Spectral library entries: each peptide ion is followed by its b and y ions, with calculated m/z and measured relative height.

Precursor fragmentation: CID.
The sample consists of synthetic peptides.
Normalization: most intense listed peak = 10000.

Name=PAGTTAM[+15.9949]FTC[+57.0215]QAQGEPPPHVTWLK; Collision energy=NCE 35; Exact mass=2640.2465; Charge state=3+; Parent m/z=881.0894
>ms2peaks
(323.70,110) [y5++], (327.17,549) [b4+], (392.23,220) [y6++], (440.76,439) [y7++], (446.28,330) [y3+], (489.28,1099) [y8++], (499.25,659) [b6+], (537.81,5933) [y9++],
(547.32,659) [y4+], (602.33,220) [y10++], (630.84,879) [y11++], (646.29,1318) [b7+], (694.87,659) [y12++], (730.39,1099) [y13++], (783.45,549) [y6+], (793.35,1099) [b8+],
(794.42,989) [y14++], (894.40,659) [b9+], (924.96,439) [y16++], (977.56,1428) [y8+], (998.49,879) [y17++], (1047.97,659) [b20++], (1054.43,330) [b10+], (1072.01,1208) [y18++],
(1074.61,10000) [y9+], (1098.50,879) [b21++], (1107.53,1208) [y19++], (1158.05,769) [y20++], (1182.49,1538) [b11+], (1191.54,1428) [b22++], (1203.65,989) [y10+], (1208.57,439) [y21++],
(1237.09,1978) [y22++], (1248.08,659) [b23++], (1253.53,769) [b12+], (1260.67,2087) [y11+], (1272.60,549) [y23++], (1381.59,439) [b13+], (1388.73,330) [y12+], (1438.61,220) [b14+],
(1567.65,2197) [b15+], (1587.83,220) [y14+]

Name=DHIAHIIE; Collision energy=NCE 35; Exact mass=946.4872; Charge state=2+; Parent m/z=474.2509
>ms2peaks
(148.06,900) [y1+], (253.09,2400) [b2+], (261.14,4299) [y2+], (287.64,500) [b5++], (344.18,7798) [b6++], (348.21,200) [y6++], (366.18,1300) [b3+], (374.23,400) [y3+],
(400.72,9502) [b7++], (416.74,1000) [y7++], (437.21,400) [b4+], (511.29,300) [y4+], (574.27,3601) [b5+], (582.32,1200) [y5+], (687.36,10000) [b6+], (695.41,1801) [y6+],
(800.44,2000) [b7+]

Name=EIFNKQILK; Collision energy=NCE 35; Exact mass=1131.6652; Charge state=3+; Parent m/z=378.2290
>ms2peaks
(147.11,800) [y1+], (187.14,200) [y3++], (243.13,200) [b2+], (251.17,200) [y4++], (260.20,2200) [y2+], (315.22,900) [y5++], (316.67,200) [b5++], (372.24,10000) [y6++],
(373.28,2200) [y3+], (390.20,300) [b3+], (437.25,700) [b7++], (445.78,3301) [y7++], (493.79,800) [b8++], (501.34,2700) [y4+], (502.32,1000) [y8++], (632.34,200) [b5+],
(743.48,200) [y6+]

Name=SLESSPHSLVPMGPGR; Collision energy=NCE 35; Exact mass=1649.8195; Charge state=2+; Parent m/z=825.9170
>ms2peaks
(329.19,100) [y3+], (386.21,300) [y4+], (517.26,200) [y5+], (525.78,400) [y10++], (574.31,1000) [y11++], (614.31,10000) [y6+], (617.82,200) [y12++], (661.82,900) [b13++],
(710.35,200) [b14++], (713.38,2000) [y7+], (725.86,700) [y14++], (738.34,600) [b7+], (782.40,100) [y15++], (913.49,1801) [y9+], (938.46,1300) [b9+], (1037.53,7002) [b10+],
(1050.55,700) [y10+], (1147.60,3301) [y11+], (1234.64,300) [y12+], (1265.62,400) [b12+], (1321.67,200) [y13+], (1322.64,300) [b13+], (1450.71,100) [y14+]

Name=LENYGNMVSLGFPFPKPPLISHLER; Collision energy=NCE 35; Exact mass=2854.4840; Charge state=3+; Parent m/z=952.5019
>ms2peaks
(357.18,300) [b3+], (520.24,400) [b4+], (531.31,1700) [y9++], (554.30,100) [y4+], (577.26,200) [b5+], (595.36,200) [y10++], (641.34,400) [y5+], (643.88,1200) [y11++],
(691.30,300) [b6+], (717.42,300) [y12++], (754.42,300) [y6+], (765.94,4199) [y13++], (822.35,700) [b7+], (839.48,2000) [y14++], (867.50,300) [y7+], (867.99,6401) [y15++],
(897.95,200) [b16++], (921.41,1100) [b8+], (924.53,3000) [y16++], (964.56,300) [y8+], (968.05,7500) [y17++], (1008.45,400) [b9+], (1017.58,7598) [y18++], (1051.54,100) [b19++],
(1061.61,1899) [y9+], (1083.10,3601) [y19++], (1108.08,200) [b20++], (1121.53,400) [b10+], (1140.12,3101) [y20++], (1151.60,300) [b21++], (1168.63,10000) [y21++], (1178.55,400) [b11+],
(1189.71,200) [y10+], (1220.13,200) [b22++], (1250.16,3401) [y22++], (1276.67,200) [b23++], (1286.76,500) [y11+], (1307.19,4900) [y23++], (1325.62,400) [b12+], (1341.19,200) [b24++],
(1371.71,200) [y24++], (1530.88,200) [y13+], (1569.74,200) [b14+]

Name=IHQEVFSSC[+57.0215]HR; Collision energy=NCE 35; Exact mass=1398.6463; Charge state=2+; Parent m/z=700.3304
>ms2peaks
(251.15,5898) [b2+], (312.18,600) [y2+], (379.21,2500) [b3+], (397.17,200) [y6++], (472.21,1000) [y3+], (508.25,1801) [b4+], (511.23,100) [y8++], (544.75,100) [b9++],
(559.24,2300) [y4+], (575.26,1600) [y9++], (607.32,3601) [b5+], (613.27,200) [b10++], (643.79,7598) [y10++], (646.27,4500) [y5+], (754.39,2000) [b6+], (793.34,7500) [y6+],
(841.42,800) [b7+], (892.41,3601) [y7+], (928.45,600) [b8+], (1021.45,4500) [y8+], (1088.48,300) [b9+], (1149.51,10000) [y9+], (1225.54,600) [b10+]

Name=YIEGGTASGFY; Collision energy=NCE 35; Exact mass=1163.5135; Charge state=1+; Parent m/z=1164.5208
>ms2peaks
(406.20,270) [b3+], (463.22,270) [b4+], (473.20,811) [y4+], (520.24,540) [b5+], (544.24,811) [y5+], (621.29,1892) [b6+], (645.29,1351) [y6+], (692.33,2703) [b7+],
(702.31,1081) [y7+], (759.33,4866) [y8+], (779.36,2974) [b8+], (836.38,3242) [b9+], (888.37,6216) [y9+], (983.45,10000) [b10+], (1001.46,811) [y10+]

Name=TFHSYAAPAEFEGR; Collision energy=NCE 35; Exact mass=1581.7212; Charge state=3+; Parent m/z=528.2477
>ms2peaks
(175.12,308) [y1+], (232.14,461) [y2+], (361.18,615) [y3+], (389.68,615) [b7++], (403.20,10000) [y7++], (438.71,1692) [y8++], (474.23,1538) [y9++], (508.25,2307) [y4+],
(538.25,1230) [b10++], (599.28,308) [y11++], (611.78,615) [b11++], (637.29,1538) [y5+], (667.81,154) [y12++], (676.30,1077) [b12++], (704.81,461) [b13++], (707.31,461) [b6+],
(708.33,923) [y6+], (778.35,4922) [b7+], (805.38,1384) [y7+], (946.44,308) [b9+]

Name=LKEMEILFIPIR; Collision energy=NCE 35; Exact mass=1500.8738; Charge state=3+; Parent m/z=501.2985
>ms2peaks
(175.12,300) [y1+], (193.13,500) [y3++], (242.19,300) [b2+], (249.67,600) [y4++], (288.20,200) [y2+], (323.21,1899) [y5++], (372.70,700) [b6++], (379.75,1000) [y6++],
(385.26,10000) [y3+], (429.24,3601) [b7++], (436.29,200) [y7++], (559.32,6099) [b9++], (631.31,600) [b5+], (645.41,7300) [y5+], (744.40,2500) [b6+], (758.49,500) [y6+],
(857.48,1700) [b7+], (1004.55,1400) [b8+], (1117.63,200) [b9+]